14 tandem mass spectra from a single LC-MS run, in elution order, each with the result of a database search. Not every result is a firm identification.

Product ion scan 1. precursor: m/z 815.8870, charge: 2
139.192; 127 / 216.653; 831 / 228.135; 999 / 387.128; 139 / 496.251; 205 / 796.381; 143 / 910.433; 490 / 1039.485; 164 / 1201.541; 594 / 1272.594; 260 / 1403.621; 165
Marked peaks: 228.135 = b2; 496.251 = y4; 796.381 = y7; 910.433 = y8; 1201.541 = y10; 1272.594 = y11; 1403.621 = y12
ID: LNMAYQNSNVTYGR
Confidence: highly likely, 90%
Other candidates: none close
Monoisotopic mass: 1629.7569 Da; Precursor error: +1.5 ppm; Share of listed intensity explained: 69%; From protein: P-type Ca(2+) transporter (SMU_723, Q8DV01); Taxon: Streptococcus mutans; Measured neutral mass: 1629.759 Da; Order not fixed by the main ion series: L1-N2, Y5-Q6, S8-V10, T11-R14

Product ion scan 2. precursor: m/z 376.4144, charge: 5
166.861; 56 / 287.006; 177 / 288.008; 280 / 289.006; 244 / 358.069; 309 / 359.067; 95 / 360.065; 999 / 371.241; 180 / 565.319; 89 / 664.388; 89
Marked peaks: 371.241 = y3; 565.319 = y5; 664.388 = y6
ID: AKDIDTVISASIVGHPVR
Confidence: about even, 60%
Other candidates: none close
Measured neutral mass: 1877.036 Da

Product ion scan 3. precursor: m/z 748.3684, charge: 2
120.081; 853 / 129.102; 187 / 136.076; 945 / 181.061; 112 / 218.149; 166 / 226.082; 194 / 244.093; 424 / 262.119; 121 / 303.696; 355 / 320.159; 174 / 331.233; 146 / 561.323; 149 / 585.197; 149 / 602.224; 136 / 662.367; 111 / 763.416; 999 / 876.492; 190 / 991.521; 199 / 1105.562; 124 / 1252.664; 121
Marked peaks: 120.081 = imm(F); 129.102 = y1-H2O; 218.149 = y2; 226.082 = b2-H2O; 244.093 = b2; 262.119 = internal-NF; 331.233 = y3; 561.323 = y5; 602.224 = b5-H2O; 662.367 = y6; 763.416 = y7; 876.492 = y8; 991.521 = y9; 1105.562 = y10; 1252.664 = y11
ID: ENFNDITTTELAK
Confidence: almost certain, 99%
Other candidates: none close
Monoisotopic mass: 1494.7202 Da; Precursor error: +1.4 ppm; Share of listed intensity explained: 70%; From protein: TetR/AcrR family transcriptional regulator (IGS65_007455, A0AAX1K276); Taxon: Streptococcus mutans; Measured neutral mass: 1494.722 Da; Order not fixed by the main ion series: E1-N2, T9-E10, A12-K13

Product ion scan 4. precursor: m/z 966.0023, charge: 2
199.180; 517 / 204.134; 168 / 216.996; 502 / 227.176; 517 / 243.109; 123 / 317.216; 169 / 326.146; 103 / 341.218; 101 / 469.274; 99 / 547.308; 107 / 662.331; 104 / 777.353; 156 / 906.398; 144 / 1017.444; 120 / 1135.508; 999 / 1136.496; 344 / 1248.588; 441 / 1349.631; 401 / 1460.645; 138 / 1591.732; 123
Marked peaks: 204.134 = y2; 1135.508 = b10; 1248.588 = b11
ID: AKDYTELAQDIVSHVGGK
Confidence: about even, 60%
Other candidates: none close
Measured neutral mass: 1929.990 Da

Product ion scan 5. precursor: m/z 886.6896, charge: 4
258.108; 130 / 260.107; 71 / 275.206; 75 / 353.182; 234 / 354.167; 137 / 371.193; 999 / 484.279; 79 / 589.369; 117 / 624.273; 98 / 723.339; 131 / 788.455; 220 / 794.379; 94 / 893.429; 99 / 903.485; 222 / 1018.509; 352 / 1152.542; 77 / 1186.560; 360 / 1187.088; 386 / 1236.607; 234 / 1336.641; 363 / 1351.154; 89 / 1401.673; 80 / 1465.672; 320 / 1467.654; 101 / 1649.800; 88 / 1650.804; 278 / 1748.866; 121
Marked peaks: 258.108 = internal-QE; 260.107 = internal-QM; 275.206 = y2; 353.182 = b3-H2O; 354.167 = b3-NH3; 371.193 = b3; 484.279 = b4; 589.369 = y5; 788.455 = y7; 903.485 = y8; 1018.509 = y9; 1186.560 = y22++; 1336.641 = y12; 1465.672 = y13; 1649.800 = y15; 1748.866 = y16
ID: IQELQMTTQVGDNTHVVAIEGNFDDAQTNVKK
Confidence: highly likely, 90%
Other candidates: none close
Monoisotopic mass: 3542.7311 Da; Precursor error: -0.5 ppm; Share of listed intensity explained: 70%; From protein: Threonine synthase (IGS65_007990, A0AAX1K1Z2); Taxon: Streptococcus mutans; Measured neutral mass: 3542.729 Da; Order not fixed by the main ion series: I1-E3, Q5-V10, G11-V16, A18-I19, G21-F23, A26-Q27, T28-V30

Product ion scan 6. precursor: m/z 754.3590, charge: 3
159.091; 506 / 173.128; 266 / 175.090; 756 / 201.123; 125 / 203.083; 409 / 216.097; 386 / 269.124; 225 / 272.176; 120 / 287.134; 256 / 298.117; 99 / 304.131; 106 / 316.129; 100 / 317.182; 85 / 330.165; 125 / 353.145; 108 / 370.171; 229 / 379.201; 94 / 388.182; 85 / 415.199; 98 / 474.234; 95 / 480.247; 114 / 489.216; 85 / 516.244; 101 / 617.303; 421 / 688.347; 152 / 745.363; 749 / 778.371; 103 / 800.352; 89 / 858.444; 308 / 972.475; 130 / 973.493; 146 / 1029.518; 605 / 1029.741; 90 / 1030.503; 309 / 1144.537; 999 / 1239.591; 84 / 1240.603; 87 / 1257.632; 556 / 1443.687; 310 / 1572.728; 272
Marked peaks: 159.091 = imm(W); 173.128 = internal-TV-CO; 175.090 = a2; 201.123 = internal-TV; 203.083 = b2; 216.097 = internal-TN; 269.124 = internal-TNA-H2O; 287.134 = internal-TNA; 298.117 = internal-EW-H2O; 304.131 = b3; 316.129 = internal-EW; 330.165 = internal-TVE; 379.201 = y3; 388.182 = internal-TNAT; 415.199 = internal-VEW; 480.247 = y4; 489.216 = b5; 516.244 = internal-TVEW; 617.303 = y5; 688.347 = y6; 745.363 = y7; 778.371 = y14-NH3++; 800.352 = b8-H2O; 858.444 = y8; 972.475 = y9; 1029.518 = y10; 1144.537 = y11; 1239.591 = y12-H2O; 1240.603 = y12-NH3; 1257.632 = y12; 1443.687 = y13; 1572.728 = y14
ID: AMTNATVEWIDGNLGAHTTMK
Confidence: almost certain, 99%
Other candidates: none close
Monoisotopic mass: 2260.0616 Da; Precursor error: -2.9 ppm; Share of listed intensity explained: 88%; From protein: Fe-S cluster assembly protein SufB (sufB, A0AAX1K1K6); Taxon: Streptococcus mutans; Measured neutral mass: 2260.055 Da; Order not fixed by the main ion series: A1-M2, N4-A5, T6-V7, T19-K21

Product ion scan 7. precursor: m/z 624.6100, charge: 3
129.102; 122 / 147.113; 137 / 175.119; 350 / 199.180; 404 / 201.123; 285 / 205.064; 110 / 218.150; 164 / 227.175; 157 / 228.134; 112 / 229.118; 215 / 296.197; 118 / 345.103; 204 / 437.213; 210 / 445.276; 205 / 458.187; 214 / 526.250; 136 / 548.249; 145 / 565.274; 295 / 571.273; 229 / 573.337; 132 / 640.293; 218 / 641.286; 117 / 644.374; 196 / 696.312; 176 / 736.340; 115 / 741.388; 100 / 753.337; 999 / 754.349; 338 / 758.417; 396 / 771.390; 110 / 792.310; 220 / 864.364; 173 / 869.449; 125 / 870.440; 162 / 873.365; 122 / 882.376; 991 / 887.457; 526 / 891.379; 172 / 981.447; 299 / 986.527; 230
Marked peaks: 175.119 = y1; 201.123 = internal-LD-CO; 205.064 = b2; 229.118 = internal-LD; 437.213 = y3; 548.249 = y4-NH3; 565.274 = y4; 696.312 = y5; 753.337 = y6; 792.310 = b7; 864.364 = y7-H2O; 873.365 = b8-H2O; 882.376 = y7; 891.379 = b8; 981.447 = y8
ID: GM[+15.9949]ETELDVVEGMQFDR
Confidence: almost certain, 99%
Other candidates: none close
Monoisotopic mass: 1870.8077 Da; Precursor error: +0.2 ppm; Share of listed intensity explained: 49%; From protein: Chaperonin GroEL (groEL, Q8CWW6); Taxon: Streptococcus mutans; Measured neutral mass: 1870.808 Da; Order not fixed by the main ion series: G1-M2, E3-D7, F14-D15
Further peaks fit a co-eluting peptide: IIDDNLSLVENAQNLAK/3 at m/z 624.00, with 147.113 = y1; 218.150 = y2; 227.175 = b2; 445.276 = y4; 571.273 = b5; 573.337 = y5; 644.374 = y6; 758.417 = y7; 771.390 = b7; 887.457 = y8; 986.527 = y9

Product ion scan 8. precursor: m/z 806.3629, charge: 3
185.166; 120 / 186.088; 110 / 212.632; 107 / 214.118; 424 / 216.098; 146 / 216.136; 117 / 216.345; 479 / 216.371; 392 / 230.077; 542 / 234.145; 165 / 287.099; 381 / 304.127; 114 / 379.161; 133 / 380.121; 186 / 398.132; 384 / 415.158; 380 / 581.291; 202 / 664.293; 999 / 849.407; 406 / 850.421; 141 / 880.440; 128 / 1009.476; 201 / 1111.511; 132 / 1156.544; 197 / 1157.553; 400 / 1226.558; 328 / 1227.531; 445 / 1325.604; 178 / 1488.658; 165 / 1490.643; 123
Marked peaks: 186.088 = internal-GQ; 216.098 = internal-SQ; 216.136 = y2-H2O; 230.077 = b2; 234.145 = y2; 287.099 = b3; 379.161 = internal-SQY; 398.132 = b4-NH3; 415.158 = b4; 664.293 = y6; 849.407 = y8; 1111.511 = y10; 1325.604 = y12; 1488.658 = y13
ID: DNGQIWSQYVDFDGKPSMDSK
Confidence: almost certain, 99%
Other candidates: none close
Monoisotopic mass: 2416.0641 Da; Precursor error: +1.1 ppm; Share of listed intensity explained: 52%; From protein: Phosphoribosylformylglycinamidine synthase (IGS65_007835, A0AAX1K1G7); Taxon: Streptococcus mutans; Measured neutral mass: 2416.067 Da; Order not fixed by the main ion series: D1-N2, I5-Q8, V10-D11, F12-D13, G14-K15, P16-D19, S20-K21

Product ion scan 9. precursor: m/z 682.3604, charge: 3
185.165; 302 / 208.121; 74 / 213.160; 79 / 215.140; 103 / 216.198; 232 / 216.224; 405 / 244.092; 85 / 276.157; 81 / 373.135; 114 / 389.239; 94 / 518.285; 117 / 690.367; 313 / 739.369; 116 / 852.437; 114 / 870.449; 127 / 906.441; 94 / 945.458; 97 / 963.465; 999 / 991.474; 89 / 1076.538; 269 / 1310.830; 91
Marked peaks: 185.165 = a2; 213.160 = b2; 215.140 = internal-LT; 244.092 = internal-NE; 276.157 = y2; 373.135 = internal-NEE; 389.239 = y3; 518.285 = y4; 690.367 = y6; 852.437 = b8-H2O; 870.449 = b8; 906.441 = y8; 945.458 = y9-H2O; 963.465 = y9; 1076.538 = y10
ID: IVNEELTAVLGSETAEIEK
Confidence: almost certain, 99%
Other candidates: none close
Monoisotopic mass: 2044.0576 Da; Precursor error: +0.9 ppm; Share of listed intensity explained: 75%; From protein: Signal recognition particle protein (ffh, Q54431); Taxon: Streptococcus mutans; Measured neutral mass: 2044.059 Da; Order not fixed by the main ion series: I1-V2, N3-A8, S12-E13, T14-A15, E18-K19

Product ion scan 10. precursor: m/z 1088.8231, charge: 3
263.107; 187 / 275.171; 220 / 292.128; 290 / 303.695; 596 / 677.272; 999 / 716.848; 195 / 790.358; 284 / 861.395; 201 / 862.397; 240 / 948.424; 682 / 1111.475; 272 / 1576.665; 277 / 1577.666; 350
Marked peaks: 275.171 = y2; 292.128 = internal-YQ; 677.272 = y6; 790.358 = y7; 861.395 = y8; 948.424 = y9; 1111.475 = y10; 1576.665 = y14; 1577.666 = y14 iso1
ID: YSTAEYNNLDIYQINSTYYSALGDDDQK
Confidence: highly likely, 90%
Other candidates: none close
Monoisotopic mass: 3263.4419 Da; Precursor error: +1.7 ppm; Share of listed intensity explained: 75%; From protein: Sucrose phosphorylase (gtfA, P10249); Taxon: Streptococcus mutans; Measured neutral mass: 3263.447 Da; Order not fixed by the main ion series: Y1-I14, N15-Y18, G23-D26, Q27-K28

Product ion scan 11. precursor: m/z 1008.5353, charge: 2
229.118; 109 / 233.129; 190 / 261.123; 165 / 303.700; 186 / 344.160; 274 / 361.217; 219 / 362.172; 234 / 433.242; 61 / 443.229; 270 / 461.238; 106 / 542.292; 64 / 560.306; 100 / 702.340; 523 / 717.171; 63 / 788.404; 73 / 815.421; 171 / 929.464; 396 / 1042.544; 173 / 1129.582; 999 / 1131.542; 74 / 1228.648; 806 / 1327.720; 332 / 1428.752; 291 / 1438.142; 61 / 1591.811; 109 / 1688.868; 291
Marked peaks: 229.118 = b2; 233.129 = internal-PY-CO; 261.123 = internal-PY; 344.160 = internal-PYT-H2O; 361.217 = y3; 362.172 = internal-PYT; 461.238 = internal-VPYT; 560.306 = internal-PYTVV; 702.340 = y6; 788.404 = b7; 815.421 = y7; 929.464 = y8; 1042.544 = y9; 1129.582 = y10; 1228.648 = y11; 1327.720 = y12; 1428.752 = y13; 1591.811 = y14; 1688.868 = y15
ID: IDVPYTVVSINLPEDSVR
Confidence: almost certain, 99%
Other candidates: none close
Monoisotopic mass: 2015.0575 Da; Precursor error: -0.7 ppm; Share of listed intensity explained: 88%; From protein: Ferrous iron transport protein A (IGS65_005110, A0AAX1JZL0); Taxon: Streptococcus mutans; Measured neutral mass: 2015.056 Da; Order not fixed by the main ion series: I1-D2, P13-D15, S16-R18

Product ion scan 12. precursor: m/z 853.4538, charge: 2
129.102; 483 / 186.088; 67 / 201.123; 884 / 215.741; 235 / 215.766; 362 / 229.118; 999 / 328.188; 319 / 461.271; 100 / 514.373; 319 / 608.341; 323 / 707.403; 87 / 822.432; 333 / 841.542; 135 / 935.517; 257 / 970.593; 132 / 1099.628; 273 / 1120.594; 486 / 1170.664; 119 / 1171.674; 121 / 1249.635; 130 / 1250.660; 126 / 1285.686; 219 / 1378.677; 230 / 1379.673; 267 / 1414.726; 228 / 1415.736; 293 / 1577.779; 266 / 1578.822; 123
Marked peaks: 514.373 = y4; 841.542 = y7; 970.593 = y8; 1099.628 = y9; 1170.664 = y10; 1171.674 = y10 iso1; 1285.686 = y11; 1414.726 = y12; 1415.736 = y12 iso1; 1577.779 = y13
ID: KYEDAEEIVDLLIR
Confidence: almost certain, 99%
Other candidates: none close
Monoisotopic mass: 1704.8934 Da; Precursor error: -0.2 ppm; Share of listed intensity explained: 27%; From protein: Cell division protein SepF (sepF, Q8DVD7); Taxon: Streptococcus mutans; Measured neutral mass: 1704.893 Da; Order not fixed by the main ion series: I8-D10, L11-R14

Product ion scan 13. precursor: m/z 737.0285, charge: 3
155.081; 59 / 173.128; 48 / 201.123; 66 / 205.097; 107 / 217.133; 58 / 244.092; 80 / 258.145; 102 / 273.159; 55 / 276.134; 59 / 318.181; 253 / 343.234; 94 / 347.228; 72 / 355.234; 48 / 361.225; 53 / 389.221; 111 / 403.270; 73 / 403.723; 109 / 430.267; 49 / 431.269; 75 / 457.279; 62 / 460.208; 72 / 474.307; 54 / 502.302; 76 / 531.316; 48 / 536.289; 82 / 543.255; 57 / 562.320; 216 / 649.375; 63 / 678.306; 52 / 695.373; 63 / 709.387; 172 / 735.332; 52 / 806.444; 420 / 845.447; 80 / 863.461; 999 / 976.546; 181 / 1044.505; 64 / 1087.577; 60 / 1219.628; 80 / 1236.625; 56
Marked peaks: 258.145 = b3; 343.234 = y3; 430.267 = y4; 531.316 = y5
ID: SGLLYDFIEQSDFYTSPVK
Confidence: about even, 60%
Other candidates: none close
Measured neutral mass: 2208.064 Da

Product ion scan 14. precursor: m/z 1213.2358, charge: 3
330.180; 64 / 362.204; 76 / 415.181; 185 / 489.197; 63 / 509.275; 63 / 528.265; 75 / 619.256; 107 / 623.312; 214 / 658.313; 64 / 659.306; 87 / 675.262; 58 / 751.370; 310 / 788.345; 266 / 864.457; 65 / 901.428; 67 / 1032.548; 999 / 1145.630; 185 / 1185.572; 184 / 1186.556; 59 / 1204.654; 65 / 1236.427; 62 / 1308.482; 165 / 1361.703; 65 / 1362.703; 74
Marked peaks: 362.204 = y3; 415.181 = b4; 489.197 = internal-DIME; 509.275 = y4; 528.265 = b5; 619.256 = internal-PMFNE; 623.312 = y5; 659.306 = b6; 751.370 = y6; 788.345 = b7; 864.457 = y7; 901.428 = b8; 1032.548 = y9; 1145.630 = y10; 1185.572 = b11; 1361.703 = y12; 1362.703 = y12 iso1
ID: ADIDIMEIANVPMFNETEDQTDLPAIQNFNTK
Confidence: highly likely, 90%
Other candidates: none close
Monoisotopic mass: 3636.6964 Da; Precursor error: -3.0 ppm; Share of listed intensity explained: 85%; From protein: Urocanate reductase (urdA, Q8DW88); Taxon: Streptococcus mutans; Measured neutral mass: 3636.686 Da; Order not fixed by the main ion series: A1-D4, A9-V11, P12-Q20, T21-D22, P24-A25, N30-K32

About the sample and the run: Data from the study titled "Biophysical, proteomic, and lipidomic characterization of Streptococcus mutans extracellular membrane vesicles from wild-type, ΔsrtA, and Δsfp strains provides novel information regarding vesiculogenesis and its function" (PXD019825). Organism of origin: Streptococcus mutans serotype C. Conditions of this sample: material: cytoplasmic membrane; medium: Terleckyj defined medium; genotype: sfp deletion. Enzymatic digestion was performed using trypsin. The data come from Q Exactive HF.